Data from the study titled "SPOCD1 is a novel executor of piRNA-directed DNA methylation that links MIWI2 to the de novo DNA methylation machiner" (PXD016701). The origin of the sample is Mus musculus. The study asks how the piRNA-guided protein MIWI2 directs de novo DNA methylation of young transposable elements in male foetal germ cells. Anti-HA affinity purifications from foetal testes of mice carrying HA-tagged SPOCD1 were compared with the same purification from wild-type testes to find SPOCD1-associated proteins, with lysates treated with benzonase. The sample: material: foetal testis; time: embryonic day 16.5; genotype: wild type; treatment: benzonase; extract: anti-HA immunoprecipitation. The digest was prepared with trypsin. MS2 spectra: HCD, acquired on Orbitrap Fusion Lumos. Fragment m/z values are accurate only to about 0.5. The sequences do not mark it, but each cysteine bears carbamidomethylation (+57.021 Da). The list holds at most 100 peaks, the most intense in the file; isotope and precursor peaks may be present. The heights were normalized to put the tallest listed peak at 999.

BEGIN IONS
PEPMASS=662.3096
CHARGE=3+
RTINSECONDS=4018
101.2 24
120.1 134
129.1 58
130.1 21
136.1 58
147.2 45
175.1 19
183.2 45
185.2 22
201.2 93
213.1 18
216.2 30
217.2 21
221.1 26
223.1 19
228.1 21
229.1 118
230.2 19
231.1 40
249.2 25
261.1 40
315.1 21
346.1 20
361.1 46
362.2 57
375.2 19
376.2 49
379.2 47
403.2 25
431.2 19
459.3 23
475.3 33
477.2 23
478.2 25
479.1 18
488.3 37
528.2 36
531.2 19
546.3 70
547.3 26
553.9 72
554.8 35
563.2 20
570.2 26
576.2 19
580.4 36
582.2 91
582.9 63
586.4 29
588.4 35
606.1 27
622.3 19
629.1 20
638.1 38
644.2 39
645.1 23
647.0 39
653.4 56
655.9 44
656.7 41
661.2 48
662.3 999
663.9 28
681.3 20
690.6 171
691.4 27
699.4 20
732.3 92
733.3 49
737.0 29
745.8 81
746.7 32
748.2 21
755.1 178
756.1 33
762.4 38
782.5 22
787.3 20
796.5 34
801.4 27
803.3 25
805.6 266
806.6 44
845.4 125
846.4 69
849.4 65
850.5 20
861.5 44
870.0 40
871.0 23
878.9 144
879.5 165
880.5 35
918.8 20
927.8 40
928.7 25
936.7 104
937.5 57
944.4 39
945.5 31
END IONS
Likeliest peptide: LDFTESEGPCSSEALSKK
Probability: 0.99
Mods: only the fixed ones; Precursor mass error: -1.3 ppm; Cleavages seen: 14 of 17; Protein: Eukaryotic translation initiation factor 4 gamma 3 (Eif4g3, Q80XI3); Protein's organism: Mus musculus; Residues the ladder does not order: S6-E7, P9-C10, S16-K17
Peaks accounted for: 805.6: y15(2+), 755.1: y14(2+), 690.6: y13(2+), 878.9: y16(2+), 120.1: imm F, 229.1: b2, 936.7: y17(2+), 201.2: a2, 582.2: y11(2+), 553.9: y10(2+), 546.3: y5, 849.4: y8, 129.1: y1-H2O, 362.2: y3, 376.2: b3, 147.2: y1, 655.9: b12(2+), 762.4: y7, 475.3: y4, 547.3: y5 iso1, 477.2: b4, 681.3: y13-H2O(2+), 850.5: y8 iso1